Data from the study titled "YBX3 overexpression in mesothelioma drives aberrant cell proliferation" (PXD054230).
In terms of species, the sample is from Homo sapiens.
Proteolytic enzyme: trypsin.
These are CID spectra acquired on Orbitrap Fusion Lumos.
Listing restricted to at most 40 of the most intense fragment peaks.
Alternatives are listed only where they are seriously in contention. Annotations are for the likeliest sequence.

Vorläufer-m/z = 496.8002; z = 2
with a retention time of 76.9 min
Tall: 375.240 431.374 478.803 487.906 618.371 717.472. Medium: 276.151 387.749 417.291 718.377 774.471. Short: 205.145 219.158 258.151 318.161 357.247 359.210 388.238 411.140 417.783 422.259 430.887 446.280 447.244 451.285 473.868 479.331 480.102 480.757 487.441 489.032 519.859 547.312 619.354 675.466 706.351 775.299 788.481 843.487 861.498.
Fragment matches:
y3+: 276.151
b3+: 618.371
b4+: 717.472
b5+: 774.471
b6+: 861.498
y3-H2O+: 258.151
b6-H2O+: 843.487
Interpretation: [TMTpro]-ELAVGSL [very high]
Modifications: a TMTpro tag on the N-terminus; Elemental formula: C38[13C]7H78N8[15N]2O14; Bonds covered: 4 of 6; Source protein: Nuclear pore complex protein Nup98-Nup96 (NUP98, P52948); Organism: Homo sapiens; Observed mass: 991.586 Da; Residues the ladder does not order: E1-A3